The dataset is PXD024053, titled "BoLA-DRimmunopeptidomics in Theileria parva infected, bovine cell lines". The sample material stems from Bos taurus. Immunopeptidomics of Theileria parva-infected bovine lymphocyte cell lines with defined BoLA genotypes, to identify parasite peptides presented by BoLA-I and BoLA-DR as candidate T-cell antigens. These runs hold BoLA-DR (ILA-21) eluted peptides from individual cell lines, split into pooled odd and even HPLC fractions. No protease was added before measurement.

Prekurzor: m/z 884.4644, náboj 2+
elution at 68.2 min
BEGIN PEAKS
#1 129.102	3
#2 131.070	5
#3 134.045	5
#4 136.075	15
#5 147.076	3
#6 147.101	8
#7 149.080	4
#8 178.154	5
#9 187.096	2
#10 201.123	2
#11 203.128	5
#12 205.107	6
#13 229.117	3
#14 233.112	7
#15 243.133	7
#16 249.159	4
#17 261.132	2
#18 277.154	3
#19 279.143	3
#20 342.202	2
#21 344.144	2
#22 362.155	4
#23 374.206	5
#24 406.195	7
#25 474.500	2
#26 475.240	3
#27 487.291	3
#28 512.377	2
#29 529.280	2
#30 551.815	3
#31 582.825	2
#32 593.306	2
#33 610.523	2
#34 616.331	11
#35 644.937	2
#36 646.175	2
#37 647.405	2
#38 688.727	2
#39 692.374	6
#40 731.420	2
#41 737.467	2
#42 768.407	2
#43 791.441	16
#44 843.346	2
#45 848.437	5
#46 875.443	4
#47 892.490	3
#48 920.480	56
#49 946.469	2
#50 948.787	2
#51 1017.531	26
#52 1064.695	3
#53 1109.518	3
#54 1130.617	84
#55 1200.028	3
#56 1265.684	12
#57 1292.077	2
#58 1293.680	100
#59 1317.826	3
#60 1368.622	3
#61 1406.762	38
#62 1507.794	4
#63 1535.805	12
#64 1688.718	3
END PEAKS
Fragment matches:
134.05	y1 +D
233.11	y2 +V
362.16	y3 +E
475.24	y4 +I
848.44	y7 +PLY
593.31	b5
692.37	b6 +V
791.44	b7 +V
920.48	b8 +E
1017.53	b9 +P
1130.62	b10 +L
1293.68	b11 +Y
1406.76	b12 +I
1535.81	b13 +E
768.41	b13^2
344.14	y3-18
892.49	a8
1265.68	a11
201.12	int(VE-28)
229.12	int(VE)
243.13	int(IE)
249.16	int(LY-28)
277.15	int(LY)
342.20	int(IEV)
374.21	int(PLY)
406.20	int(YIE)
487.29	int(PLYI)
616.33	int(PLYIE)
136.08	immonium Y
First choice: LINHDVVEPLYIEVD
ID confidence: 99%
Molecular formula: C81H126N18O26
Calculated mass: 1766.9091 Da
Precursor mass error: +2.9 ppm
Share of listed intensity explained: 81%
Bond coverage: 10 of 14
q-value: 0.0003
Protein match: UDP-glucuronic acid decarboxylase 1 (UXS1, A0AAA9T394)
Protein's organism: Bos taurus
Precursor neutral mass: 1766.914 Da
Stretches of unproven order: L1-D5